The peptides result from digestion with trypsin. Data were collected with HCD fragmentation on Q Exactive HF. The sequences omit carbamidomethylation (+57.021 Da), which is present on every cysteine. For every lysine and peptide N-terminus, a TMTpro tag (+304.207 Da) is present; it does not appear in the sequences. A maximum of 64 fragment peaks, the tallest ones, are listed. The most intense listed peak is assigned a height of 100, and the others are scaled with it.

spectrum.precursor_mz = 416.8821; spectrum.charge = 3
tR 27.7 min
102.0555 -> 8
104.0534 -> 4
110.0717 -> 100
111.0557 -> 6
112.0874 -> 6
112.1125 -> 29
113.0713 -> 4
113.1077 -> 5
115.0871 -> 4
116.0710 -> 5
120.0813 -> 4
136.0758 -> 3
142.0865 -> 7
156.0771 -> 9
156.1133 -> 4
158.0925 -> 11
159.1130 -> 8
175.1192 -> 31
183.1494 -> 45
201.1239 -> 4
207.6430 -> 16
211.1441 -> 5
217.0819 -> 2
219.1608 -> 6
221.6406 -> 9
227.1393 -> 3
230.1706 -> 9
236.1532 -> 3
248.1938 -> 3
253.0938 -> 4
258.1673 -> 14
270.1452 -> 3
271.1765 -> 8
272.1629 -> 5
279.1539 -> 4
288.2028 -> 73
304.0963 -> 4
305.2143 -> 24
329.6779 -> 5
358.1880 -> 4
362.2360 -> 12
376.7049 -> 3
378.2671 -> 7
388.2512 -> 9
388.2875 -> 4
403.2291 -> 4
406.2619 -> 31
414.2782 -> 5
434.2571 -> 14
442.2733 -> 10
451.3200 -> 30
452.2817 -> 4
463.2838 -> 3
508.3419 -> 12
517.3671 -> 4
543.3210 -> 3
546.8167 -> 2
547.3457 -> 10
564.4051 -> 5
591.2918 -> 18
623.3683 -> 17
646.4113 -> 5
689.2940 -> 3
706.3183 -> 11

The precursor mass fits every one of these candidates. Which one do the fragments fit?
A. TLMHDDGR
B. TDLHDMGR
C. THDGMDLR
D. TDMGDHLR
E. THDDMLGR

Choice C, THDGMDLR. The b and y ions that match come to 2 for A, 2 for B, 10 for C, 3 for D and 7 for E.

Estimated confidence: 0.99
Peaks accounted for:
- 175.1192: y1 +R
- 288.2028: y2 +L
- 403.2291: y3 +D
- 591.2918: y5 +GM
- 706.3183: y6 +D
- 406.2619: b1 +T
- 543.3210: b2 +H
- 272.1629: b2^2
- 329.6779: b3^2 +D
- 358.1880: b4^2 +G
- 158.0925: y1-17
- 271.1765: y2-17
- 689.2940: y6-17
- 378.2671: a1
- 253.0938: int. HD
- 304.0963: int. DGM
- 104.0534: immonium M
- 110.0717: immonium H
- 112.0874: immonium R-17
- 305.2143: tag ion